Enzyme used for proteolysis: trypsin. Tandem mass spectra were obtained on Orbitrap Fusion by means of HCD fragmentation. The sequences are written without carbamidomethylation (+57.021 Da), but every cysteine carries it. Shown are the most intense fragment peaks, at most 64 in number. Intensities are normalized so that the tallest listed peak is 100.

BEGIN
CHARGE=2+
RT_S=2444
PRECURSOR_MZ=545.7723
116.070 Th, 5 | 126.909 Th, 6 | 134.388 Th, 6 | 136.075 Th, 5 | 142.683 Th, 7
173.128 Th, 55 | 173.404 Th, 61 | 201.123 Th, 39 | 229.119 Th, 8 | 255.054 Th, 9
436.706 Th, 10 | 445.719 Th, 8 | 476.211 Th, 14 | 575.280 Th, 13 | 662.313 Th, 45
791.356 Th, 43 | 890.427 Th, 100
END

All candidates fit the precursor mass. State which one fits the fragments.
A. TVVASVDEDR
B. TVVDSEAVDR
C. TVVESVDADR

Choice C (TVVESVDADR).

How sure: confident, 99%
Interpreted peaks: a2 at 173.128 | b2 at 201.123 | int(VE) at 229.119 | y8-H2O(2+) at 436.706 | y8(2+) at 445.719 | y4 at 476.211 | y5 at 575.280 | y6 at 662.313 | y7 at 791.356 | y8 at 890.427